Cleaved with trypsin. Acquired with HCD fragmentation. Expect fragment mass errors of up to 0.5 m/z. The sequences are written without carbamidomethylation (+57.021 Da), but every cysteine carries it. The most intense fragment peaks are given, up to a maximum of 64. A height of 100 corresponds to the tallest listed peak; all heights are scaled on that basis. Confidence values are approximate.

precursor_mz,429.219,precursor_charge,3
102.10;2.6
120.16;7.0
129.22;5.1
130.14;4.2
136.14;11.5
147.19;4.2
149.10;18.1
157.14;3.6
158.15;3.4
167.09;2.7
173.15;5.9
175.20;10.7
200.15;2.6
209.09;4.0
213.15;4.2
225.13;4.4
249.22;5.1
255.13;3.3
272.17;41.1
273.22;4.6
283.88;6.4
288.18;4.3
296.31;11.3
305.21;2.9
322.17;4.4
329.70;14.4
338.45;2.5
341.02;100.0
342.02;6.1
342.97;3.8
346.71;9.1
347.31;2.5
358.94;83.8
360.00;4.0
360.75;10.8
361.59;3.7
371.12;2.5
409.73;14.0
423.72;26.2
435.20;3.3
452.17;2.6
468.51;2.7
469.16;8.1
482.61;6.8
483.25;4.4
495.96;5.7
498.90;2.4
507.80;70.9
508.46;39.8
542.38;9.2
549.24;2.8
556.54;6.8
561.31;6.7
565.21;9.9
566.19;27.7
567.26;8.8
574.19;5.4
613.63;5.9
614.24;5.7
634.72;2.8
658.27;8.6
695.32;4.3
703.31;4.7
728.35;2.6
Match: RDYREPFFR
Probability: 0.99
PTMs: none | Elemental formula: C59H84N18O15 | Theoretical neutral mass: 1284.6364 Da | Observed mass: 1284.635 Da
Peak labels: 120.16 immonium F, 136.14 immonium Y, 175.20 y1, 272.17 b2, 296.31 b4 2+, 322.17 y2, 360.75 b5 2+, 435.20 b3, 469.16 y3, 507.80 y7 2+, 565.21 y8 2+, 566.19 y4, 567.26 y4 iso1, 695.32 y5